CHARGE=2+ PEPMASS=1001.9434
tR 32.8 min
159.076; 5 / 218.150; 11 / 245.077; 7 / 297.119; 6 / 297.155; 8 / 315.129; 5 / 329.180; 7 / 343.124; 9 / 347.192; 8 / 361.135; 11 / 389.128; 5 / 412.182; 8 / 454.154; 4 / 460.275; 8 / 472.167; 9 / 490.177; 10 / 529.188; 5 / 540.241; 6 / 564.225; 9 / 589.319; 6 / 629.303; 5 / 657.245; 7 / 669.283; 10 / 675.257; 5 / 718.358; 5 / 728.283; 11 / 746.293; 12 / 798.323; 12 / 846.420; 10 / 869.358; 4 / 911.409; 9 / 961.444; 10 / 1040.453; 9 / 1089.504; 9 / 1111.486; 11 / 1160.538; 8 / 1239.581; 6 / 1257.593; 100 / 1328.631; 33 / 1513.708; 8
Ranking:
1. TGSDEGQAPAQDQEELEAK (prob. 99%)
Monoisotopic mass: 2001.8763 Da | Error: -2.0 ppm | Share of listed intensity explained: 86% | Bond coverage: 14 of 18 | Protein match: SPOC domain-containing protein 1 (SPOCD1, Q6ZMY3) | Taxon: Homo sapiens
Interpreted peaks:
ion	m/z
b2	159.076
y2	218.150
int DE	245.077
int EGQ-H2O	297.119
int QAP	297.155
int EGQ	315.129
y3-H2O	329.180
b4-H2O	343.124
y3	347.192
b4	361.135
int GSDE	389.128
int PAQD	412.182
y4	460.275
b5-H2O	472.167
b5	490.177
b6-H2O	529.188
int PAQDQ	540.241
y5	589.319
y11^2+	629.303
b7-H2O	657.245
int PAQDQE	669.283
b7	675.257
y6	718.358
b8-H2O	728.283
b8	746.293
y7	846.420
y8	961.444
y9	1089.504
y10	1160.538
y11-H2O	1239.581
y11	1257.593
y12	1328.631
y14	1513.708

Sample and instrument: Organism(s): Homo sapiens. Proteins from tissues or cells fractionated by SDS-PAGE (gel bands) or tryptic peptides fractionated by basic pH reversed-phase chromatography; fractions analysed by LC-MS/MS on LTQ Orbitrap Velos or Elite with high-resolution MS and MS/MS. Enzyme used for proteolysis: trypsin. The data were collected using HCD fragmentation.